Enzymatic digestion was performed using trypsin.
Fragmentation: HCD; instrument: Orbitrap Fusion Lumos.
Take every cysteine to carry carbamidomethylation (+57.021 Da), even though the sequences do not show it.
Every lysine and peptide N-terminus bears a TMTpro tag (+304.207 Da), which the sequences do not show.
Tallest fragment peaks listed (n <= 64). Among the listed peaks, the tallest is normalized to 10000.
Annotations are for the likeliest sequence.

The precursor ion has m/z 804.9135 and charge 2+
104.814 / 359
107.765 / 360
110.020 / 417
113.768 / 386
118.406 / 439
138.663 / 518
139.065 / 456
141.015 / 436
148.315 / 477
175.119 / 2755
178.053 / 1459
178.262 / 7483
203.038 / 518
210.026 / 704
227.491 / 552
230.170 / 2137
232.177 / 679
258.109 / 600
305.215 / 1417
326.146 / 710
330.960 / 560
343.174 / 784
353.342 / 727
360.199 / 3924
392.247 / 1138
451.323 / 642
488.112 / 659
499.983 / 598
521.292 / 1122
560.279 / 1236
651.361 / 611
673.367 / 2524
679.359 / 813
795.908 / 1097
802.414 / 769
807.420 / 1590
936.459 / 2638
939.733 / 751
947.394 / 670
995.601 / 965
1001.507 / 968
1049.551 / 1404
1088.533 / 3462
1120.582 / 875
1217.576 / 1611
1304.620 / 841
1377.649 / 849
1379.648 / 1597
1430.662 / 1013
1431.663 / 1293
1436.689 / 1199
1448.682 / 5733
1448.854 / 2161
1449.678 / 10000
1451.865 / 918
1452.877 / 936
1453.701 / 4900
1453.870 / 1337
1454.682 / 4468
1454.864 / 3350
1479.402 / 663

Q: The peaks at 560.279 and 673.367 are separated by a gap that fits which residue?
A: Peak-to-peak difference 113.088; matches leucine or isoleucine (L/I), residue mass 113.084.

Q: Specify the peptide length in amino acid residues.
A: It contains 12 residues.

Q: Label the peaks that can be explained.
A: [(175.119, "y1 +R"), (360.199, "y3 +GQ"), (560.279, "y5 +AE"), (673.367, "y6 +L"), (802.414, "y7 +E"), (1001.507, "y9 +AQ"), (1088.533, "y10 +S"), (1217.576, "y11 +E"), (392.247, "b1 +S"), (521.292, "b2 +E"), (679.359, "b4 +SA"), (807.420, "b5 +Q"), (936.459, "b6 +E"), (1049.551, "b7 +L"), (1120.582, "b8 +A"), (343.174, "y3-NH3"), (651.361, "a4"), (795.908, "p-H2O(2+)"), (258.109, "int AEG"), (305.215, "whole tag")]

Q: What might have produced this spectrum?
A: SESAQELAEGQR
Match confidence: 99%

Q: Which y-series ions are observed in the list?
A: y1, y3, y5, y6, y7, y9, y10 and y11.

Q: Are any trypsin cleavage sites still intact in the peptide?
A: None.

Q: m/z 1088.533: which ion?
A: The ion at m/z 1088.533 is y10, corresponding to the last 10 residues (SAQELAEGQR), charge 1+.